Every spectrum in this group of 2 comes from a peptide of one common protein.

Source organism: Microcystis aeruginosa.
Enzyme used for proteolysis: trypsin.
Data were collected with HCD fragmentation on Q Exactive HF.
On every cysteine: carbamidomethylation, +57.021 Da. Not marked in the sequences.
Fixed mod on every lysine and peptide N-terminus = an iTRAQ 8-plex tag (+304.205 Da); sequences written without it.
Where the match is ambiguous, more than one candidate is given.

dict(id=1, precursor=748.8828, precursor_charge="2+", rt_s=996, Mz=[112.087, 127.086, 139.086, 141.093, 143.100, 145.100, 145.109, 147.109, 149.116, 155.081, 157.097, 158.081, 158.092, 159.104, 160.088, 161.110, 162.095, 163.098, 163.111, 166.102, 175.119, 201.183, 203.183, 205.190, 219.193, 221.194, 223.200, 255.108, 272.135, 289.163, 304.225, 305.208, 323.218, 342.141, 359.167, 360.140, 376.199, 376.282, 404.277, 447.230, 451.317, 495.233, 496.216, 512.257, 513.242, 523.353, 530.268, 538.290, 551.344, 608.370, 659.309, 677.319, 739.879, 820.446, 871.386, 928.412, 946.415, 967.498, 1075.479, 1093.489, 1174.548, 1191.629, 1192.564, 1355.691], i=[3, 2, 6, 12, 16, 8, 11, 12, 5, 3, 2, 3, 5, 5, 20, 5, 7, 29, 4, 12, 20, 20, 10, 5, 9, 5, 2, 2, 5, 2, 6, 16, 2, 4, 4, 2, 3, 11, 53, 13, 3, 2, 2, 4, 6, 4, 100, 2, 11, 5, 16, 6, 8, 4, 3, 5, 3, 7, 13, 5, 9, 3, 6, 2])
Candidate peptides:
1. VFGPDETASNR | almost certain
Matched peaks: y5-H2O 530.27 | b1 404.28 | y1 175.12 | y6-H2O 659.31 | y4 447.23 | y10-H2O 1075.48 | a1 376.28 | b2 551.34 | parent-H2O^2+ 739.88 | y6 677.32 | b3 608.37 | y1-NH3 158.09 | y9-H2O 928.41 | y10 1093.49 | y2-NH3 272.14 | a2 523.35 | y3-NH3 359.17 | b5 820.45 | y9 946.42 | Imm-R-NH3 112.09 | internal GP 155.08 | y8-H2O 871.39 | y3 376.20 | internal GP-CO 127.09 | y2 289.16

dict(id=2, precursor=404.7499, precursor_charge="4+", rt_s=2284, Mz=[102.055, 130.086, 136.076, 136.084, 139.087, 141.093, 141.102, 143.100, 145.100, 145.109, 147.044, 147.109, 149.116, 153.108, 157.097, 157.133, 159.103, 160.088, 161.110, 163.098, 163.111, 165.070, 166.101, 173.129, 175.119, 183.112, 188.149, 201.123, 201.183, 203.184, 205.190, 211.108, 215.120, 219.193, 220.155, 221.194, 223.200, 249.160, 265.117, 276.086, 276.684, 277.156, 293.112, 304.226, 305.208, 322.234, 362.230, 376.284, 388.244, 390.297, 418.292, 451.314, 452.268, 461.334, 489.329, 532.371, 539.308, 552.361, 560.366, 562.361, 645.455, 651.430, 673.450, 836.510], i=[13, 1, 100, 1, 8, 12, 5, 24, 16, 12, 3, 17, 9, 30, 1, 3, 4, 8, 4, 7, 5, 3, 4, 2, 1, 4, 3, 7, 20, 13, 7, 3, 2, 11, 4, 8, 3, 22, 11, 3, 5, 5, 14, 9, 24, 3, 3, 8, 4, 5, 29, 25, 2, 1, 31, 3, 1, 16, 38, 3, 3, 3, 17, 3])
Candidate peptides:
1. LAALYEVTK | almost certain
Matched peaks: Imm-Y 136.08 | b3 560.37 | b2 489.33 | b1 418.29 | y1 451.31 | tag ion 305.21 | b4 673.45 | y2 552.36 | internal YE 293.11 | Imm-E 102.06 | internal YE-CO 265.12 | internal VT 201.12 | a1 390.30 | y2^2+ 276.68 | internal VT-H2O 183.11 | y3 651.43 | b5 836.51 | a3 532.37 | a4 645.46 | internal VT-CO 173.13 | a2 461.33

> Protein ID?
Probable phosphoketolase (MAE_34870, B0JMM4).

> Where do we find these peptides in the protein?
VFGPDETASNR (428-438), LAALYEVTK (439-447).

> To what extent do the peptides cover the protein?
Of the 806 residues in the protein, the peptides cover 20, or 2%.